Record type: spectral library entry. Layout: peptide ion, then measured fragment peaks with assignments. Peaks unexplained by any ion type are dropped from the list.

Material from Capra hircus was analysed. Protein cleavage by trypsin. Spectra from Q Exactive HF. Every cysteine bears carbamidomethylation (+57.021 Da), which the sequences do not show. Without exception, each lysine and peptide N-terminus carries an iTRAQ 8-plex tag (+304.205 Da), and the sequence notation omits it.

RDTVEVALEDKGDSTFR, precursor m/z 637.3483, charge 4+
- [102.055]=35 immonium E
- [158.092]=9 y1-NH3
- [175.119]=40 y1
- [229.118]=7 int VE
- [288.672]=30 b2^2+
- [305.162]=8 y2-NH3
- [305.210]=20 whole tag
- [339.196]=12 b3^2+
- [388.731]=11 b4^2+
- [453.252]=100 b5^2+
- [502.786]=52 b6^2+
- [510.267]=46 y4
- [538.304]=57 b7^2+
- [557.810]=15 y7^2+
- [559.309]=8 b2-NH3
- [615.324]=10 y8^2+
- [660.359]=11 b3-NH3
- [682.315]=26 y6
- [736.392]=8 y10^2+
- [771.911]=10 y11^2+
- [877.505]=8 a5
- [888.478]=11 b5-NH3
- [905.497]=45 b5
- [1004.568]=9 b6
- [1047.609]=11 a7
- [1075.604]=15 b7
Certainty: 0.99

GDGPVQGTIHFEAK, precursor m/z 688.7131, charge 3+
- [101.071]=8 immonium Q
- [110.071]=100 immonium H
- [155.082]=3 int GP
- [186.087]=3 int QG
- [223.155]=3 int IH-CO
- [251.150]=4 int IH
- [257.140]=10 int HF-CO
- [277.119]=3 int FE
- [285.135]=11 int HF
- [305.209]=8 whole tag
- [362.231]=9 b1
- [396.166]=6 int HFE-H2O
- [414.178]=3 int HFE
- [451.314]=15 y1
- [468.264]=12 y5^2+
- [477.258]=35 b2
- [522.352]=16 y2
- [534.279]=34 b3
- [631.326]=8 b4
- [633.383]=4 y3-H2O
- [633.842]=3 b10^2+
- [651.395]=15 y3
- [702.405]=14 a5
- [730.400]=25 b5
- [798.465]=20 y4
- [858.459]=12 b6
- [915.476]=10 b7
- [935.525]=10 y5
- [988.526]=7 a8
- [998.519]=15 b8-H2O
- [1016.529]=15 b8
- [1111.603]=5 b9-H2O
- [1129.610]=12 b9
Certainty: 0.99

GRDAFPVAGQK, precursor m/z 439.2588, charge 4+
- [101.071]=10 immonium Q
- [129.066]=10 int AG
- [186.087]=4 int GQ
- [317.182]=22 b3^2+
- [352.702]=31 b4^2+
- [426.236]=100 b5^2+
- [451.314]=29 y1
- [474.762]=46 b6^2+
- [524.296]=19 b7^2+
- [562.345]=3 y2-NH3
- [616.333]=3 b3-NH3
- [619.371]=4 y3-NH3
- [636.395]=5 y3
- [676.397]=2 a4
- [687.374]=4 b4-NH3
- [704.396]=5 b4
- [823.467]=9 a5
- [834.439]=2 b5-NH3
- [851.464]=18 b5
Certainty: 0.99